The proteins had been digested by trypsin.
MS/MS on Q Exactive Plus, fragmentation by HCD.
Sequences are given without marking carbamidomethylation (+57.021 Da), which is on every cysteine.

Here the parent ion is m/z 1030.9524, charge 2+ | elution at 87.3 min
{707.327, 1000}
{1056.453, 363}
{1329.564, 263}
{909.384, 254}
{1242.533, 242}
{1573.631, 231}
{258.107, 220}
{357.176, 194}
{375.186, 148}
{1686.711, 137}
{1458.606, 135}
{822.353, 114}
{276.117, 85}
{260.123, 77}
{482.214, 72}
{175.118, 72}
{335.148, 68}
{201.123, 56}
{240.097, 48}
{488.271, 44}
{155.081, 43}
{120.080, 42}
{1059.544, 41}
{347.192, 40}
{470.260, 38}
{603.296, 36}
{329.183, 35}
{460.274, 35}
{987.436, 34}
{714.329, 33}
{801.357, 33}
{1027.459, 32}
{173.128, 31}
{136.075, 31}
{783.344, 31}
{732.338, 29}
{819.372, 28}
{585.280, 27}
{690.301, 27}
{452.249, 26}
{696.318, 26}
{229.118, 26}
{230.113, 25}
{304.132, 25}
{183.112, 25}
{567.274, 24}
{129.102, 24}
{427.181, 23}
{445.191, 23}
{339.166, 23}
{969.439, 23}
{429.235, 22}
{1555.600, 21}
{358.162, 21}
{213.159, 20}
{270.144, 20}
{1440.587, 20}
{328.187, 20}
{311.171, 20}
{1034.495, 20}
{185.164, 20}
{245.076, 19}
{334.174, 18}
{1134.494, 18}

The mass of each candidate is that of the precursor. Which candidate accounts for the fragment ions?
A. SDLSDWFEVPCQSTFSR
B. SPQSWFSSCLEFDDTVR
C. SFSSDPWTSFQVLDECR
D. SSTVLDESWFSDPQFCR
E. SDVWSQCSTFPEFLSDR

Answer: D

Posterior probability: 99%
Peak annotations: imm F (120.08), internal TV-CO (173.13), y1+ (175.12), internal TV-H2O (183.11), internal VL-CO (185.16), internal TV (201.12), internal VL (213.16), internal LD (229.12), internal DE (245.08), b3-H2O+ (258.11), b3+ (276.12), internal VLD (328.19), y2+ (335.15), a4+ (347.19), b4-H2O+ (357.18), internal LDE (358.16), b4+ (375.19), internal TVLD (429.24), internal LDES (445.19), a5+ (460.27), b5-H2O+ (470.26), y3+ (482.21), b5+ (488.27), b6-H2O+ (585.28), b6+ (603.30), y5-NH3+ (690.30), y5+ (707.33), b7-H2O+ (714.33), b7+ (732.34), b8-H2O+ (801.36), b8+ (819.37), y6+ (822.35), y7+ (909.38), y16++ (987.44), y8+ (1056.45), y9+ (1242.53), y10+ (1329.56), y11-H2O+ (1440.59), y11+ (1458.61), y12+ (1573.63), y13+ (1686.71)